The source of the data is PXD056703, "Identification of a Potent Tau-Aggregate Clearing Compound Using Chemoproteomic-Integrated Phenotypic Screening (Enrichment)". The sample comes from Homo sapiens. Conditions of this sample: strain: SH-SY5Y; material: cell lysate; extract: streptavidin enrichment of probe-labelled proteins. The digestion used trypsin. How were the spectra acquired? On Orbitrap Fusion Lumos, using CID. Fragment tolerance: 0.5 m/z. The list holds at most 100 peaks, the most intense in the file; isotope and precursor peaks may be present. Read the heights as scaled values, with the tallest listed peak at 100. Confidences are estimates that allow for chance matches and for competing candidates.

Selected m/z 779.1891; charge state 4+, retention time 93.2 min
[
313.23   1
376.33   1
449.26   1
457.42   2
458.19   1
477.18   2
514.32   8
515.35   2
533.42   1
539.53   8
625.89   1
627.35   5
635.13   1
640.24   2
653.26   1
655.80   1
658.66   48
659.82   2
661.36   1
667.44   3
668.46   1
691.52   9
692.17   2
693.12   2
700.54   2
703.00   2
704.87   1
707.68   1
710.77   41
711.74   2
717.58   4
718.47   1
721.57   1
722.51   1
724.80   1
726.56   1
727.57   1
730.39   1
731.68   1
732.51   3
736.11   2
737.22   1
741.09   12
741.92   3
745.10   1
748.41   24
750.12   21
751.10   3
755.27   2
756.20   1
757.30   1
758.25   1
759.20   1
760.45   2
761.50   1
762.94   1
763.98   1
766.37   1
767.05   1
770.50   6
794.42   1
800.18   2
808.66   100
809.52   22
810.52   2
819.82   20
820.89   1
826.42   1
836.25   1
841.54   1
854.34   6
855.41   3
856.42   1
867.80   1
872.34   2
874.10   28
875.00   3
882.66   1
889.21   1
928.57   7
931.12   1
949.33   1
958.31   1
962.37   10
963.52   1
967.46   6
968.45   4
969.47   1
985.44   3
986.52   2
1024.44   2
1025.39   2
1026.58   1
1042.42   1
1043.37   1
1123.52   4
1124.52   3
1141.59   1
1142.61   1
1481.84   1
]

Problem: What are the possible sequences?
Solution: ETTYYDVLGVK[TMT6plex]PNATQEELK[TMT6plex]K[TMT6plex] (secure, 99%)

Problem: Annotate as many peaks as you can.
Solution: 477.18 -> b4-H2O, 539.53 -> y10^3, 658.66 -> y11^3, 667.44 -> y7^2, 691.52 -> y12^3, 710.77 -> y13^3, 741.09 -> b11-H2O^2, 748.41 -> y14^3, 750.12 -> b11^2, 755.27 -> b6-H2O, 756.20 -> b6-H2O M+1, 808.66 -> y10^2, 819.82 -> y16^3, 854.34 -> b7-H2O, 874.10 -> y17^3, 962.37 -> y19^3, 967.46 -> b8-H2O, 968.45 -> b8-H2O M+1, 985.44 -> b8, 986.52 -> b8 M+1, 1024.44 -> b9-H2O, 1123.52 -> b10-H2O, 1124.52 -> b10-H2O M+1

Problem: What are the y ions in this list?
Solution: y7, y10, y11, y12, y13, y14, y16, y17 and y19.